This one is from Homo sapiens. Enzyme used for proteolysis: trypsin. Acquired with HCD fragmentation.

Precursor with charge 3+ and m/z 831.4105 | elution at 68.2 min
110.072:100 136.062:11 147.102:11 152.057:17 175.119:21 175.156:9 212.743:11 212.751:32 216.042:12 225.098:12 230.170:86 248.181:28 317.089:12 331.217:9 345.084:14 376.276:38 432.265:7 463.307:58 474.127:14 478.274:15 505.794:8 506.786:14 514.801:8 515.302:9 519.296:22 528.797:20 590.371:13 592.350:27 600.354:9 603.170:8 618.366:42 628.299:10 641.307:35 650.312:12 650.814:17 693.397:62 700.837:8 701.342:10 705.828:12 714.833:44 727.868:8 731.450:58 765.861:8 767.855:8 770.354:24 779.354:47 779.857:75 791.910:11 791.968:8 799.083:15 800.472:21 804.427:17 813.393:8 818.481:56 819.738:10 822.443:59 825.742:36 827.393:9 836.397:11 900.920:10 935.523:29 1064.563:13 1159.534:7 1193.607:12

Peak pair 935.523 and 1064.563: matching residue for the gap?
The residue mass of glutamate (E) is 129.043, which matches the gap of 129.040.

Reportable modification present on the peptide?
Yes. Present: a TMT 6/10/11-plex tag on the N-terminus, phosphorylation on Y9 and a TMT 6/10/11-plex tag on K17.

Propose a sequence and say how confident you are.
1. [+229.1629]-TTSVISHTY[+79.9663]EEIETESK[+229.1629] (0.99)

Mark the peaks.
mz,ion
110.072,H immonium
216.042,Y(ph) immonium
225.098,internal SH
230.170,cleaved tag
317.089,internal TY[+79.9663]-CO
331.217,b1+
345.084,internal TY[+79.9663]
376.276,y1+
432.265,b2+
463.307,y2+
474.127,internal TY[+79.9663]E
478.274,b7++
519.296,b3+
528.797,b8++
590.371,a4+
592.350,y3+
600.354,b4-H2O+
603.170,internal TY[+79.9663]EE
618.366,b4+
641.307,b9-H2O++
650.312,b9++
650.814,b9++ isotope
693.397,y4+
705.828,b10-H2O++
714.833,b10++
731.450,b5+
770.354,b11-H2O++
779.354,b11++
779.857,b11++ isotope
800.472,b6-H2O+
804.427,y5-H2O+
818.481,b6+
822.443,y5+
825.742,precursor-NH3+++
935.523,y6+
1064.563,y7+
1193.607,y8+

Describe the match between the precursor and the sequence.
The theoretical m/z is 831.4118, which gives an error of -1.6 ppm.

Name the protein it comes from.
Inactive tyrosine-protein kinase PEAK1 (PEAK1, Q9H792), residues 657 to 673.